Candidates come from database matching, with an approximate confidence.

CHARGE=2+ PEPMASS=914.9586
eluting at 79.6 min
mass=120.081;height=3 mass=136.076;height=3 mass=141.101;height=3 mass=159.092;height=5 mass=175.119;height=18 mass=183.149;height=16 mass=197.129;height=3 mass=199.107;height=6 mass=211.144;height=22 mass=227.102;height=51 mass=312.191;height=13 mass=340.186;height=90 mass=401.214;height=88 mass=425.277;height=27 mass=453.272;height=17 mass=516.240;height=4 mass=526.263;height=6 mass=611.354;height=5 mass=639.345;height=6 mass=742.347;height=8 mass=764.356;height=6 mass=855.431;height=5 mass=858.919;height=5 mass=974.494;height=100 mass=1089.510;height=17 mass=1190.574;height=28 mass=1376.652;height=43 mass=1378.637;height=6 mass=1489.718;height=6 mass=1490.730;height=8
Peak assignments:
120.081: imm(F)
159.092: imm(W)
175.119: y1
183.149: a2
199.107: internal-PE-CO
211.144: b2
227.102: internal-PE
312.191: a3
340.186: b3
401.214: y3
425.277: a4
453.272: b4
516.240: y4
526.263: internal-PEIW
611.354: a5
639.345: b5
742.347: internal-PEIWTD
764.356: y6
855.431: b7
974.494: y8
1089.510: y9
1190.574: y10
1376.652: y11
1489.718: y12
1490.730: y12 isotope
Candidate peptides:
* LPEIWTDPLTFDPER, very high
Calculated monoisotopic mass: 1827.9043 Da | Error: -0.9 ppm | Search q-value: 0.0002 | Species: Mycobacterium tuberculosis

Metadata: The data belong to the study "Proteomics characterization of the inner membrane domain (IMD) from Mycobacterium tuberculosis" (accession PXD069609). In terms of species, the sample is from Mycobacterium tuberculosis TBR27. Proteins were subjected to digestion with trypsin. Data were collected on Q Exactive.